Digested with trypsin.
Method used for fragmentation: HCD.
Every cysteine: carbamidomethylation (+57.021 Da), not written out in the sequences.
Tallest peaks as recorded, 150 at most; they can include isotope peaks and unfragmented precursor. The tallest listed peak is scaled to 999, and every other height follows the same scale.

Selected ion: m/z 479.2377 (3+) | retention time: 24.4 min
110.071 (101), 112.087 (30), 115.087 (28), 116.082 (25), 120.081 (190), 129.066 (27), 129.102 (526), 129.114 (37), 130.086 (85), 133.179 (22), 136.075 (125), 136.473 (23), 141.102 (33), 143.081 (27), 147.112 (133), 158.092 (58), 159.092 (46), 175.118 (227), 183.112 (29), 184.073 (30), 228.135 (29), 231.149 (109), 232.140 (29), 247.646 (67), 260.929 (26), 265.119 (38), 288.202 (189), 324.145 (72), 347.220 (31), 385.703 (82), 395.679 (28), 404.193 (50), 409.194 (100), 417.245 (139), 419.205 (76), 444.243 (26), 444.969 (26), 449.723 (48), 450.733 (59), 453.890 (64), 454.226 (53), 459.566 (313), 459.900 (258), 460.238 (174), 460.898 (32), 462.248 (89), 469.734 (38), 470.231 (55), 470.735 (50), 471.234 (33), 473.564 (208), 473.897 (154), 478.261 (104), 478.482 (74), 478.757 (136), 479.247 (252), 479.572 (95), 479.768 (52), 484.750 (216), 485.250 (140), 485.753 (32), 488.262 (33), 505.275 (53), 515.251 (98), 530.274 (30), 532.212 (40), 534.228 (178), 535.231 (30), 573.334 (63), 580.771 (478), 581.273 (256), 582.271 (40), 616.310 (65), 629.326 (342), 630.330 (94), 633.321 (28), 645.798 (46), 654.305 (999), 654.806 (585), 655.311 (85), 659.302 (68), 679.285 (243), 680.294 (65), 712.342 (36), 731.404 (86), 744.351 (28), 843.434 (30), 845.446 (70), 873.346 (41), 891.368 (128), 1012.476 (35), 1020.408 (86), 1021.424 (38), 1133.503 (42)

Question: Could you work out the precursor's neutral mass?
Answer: First m/z − 1.00728, then × 3: 1434.691 Da.

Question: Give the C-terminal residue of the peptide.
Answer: R (arginine).

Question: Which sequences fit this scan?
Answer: KFMERDPDELR, 99%

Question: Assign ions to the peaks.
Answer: 175.118: y1 | 288.202: y2 | 417.245: y3 | 629.326: y5 | 744.351: y6 | 450.733: y7^2+ | 515.251: y8^2+ | 580.771: y9^2+ | 654.305: y10^2+ | 404.193: b6^2+ | 158.092: y1-NH3 | 1012.476: y8-NH3 | 645.798: y10-NH3^2+ | 395.679: b6-NH3^2+ | 473.564: prec-NH3^3+ | 112.087: imm. R-NH3 | 120.081: imm. F | 129.114: imm. R | 473.897: prec-NH3^3+ isotope | 581.273: y9^2+ isotope | 630.330: y5 isotope | 654.806: y10^2+ isotope | 655.311: y10^2+ 2nd isotope

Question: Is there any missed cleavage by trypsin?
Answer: missed=2; after K1 and R5.

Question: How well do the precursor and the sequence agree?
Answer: By calculation the m/z is 479.2381, which means an error of -0.9 ppm.

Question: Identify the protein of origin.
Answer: Ubiquitin carboxyl-terminal hydrolase isozyme L3 (UCHL3, P15374, Homo sapiens), residues 211 to 221; the same sequence is also encoded elsewhere (other genes: 2).

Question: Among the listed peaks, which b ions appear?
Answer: b6.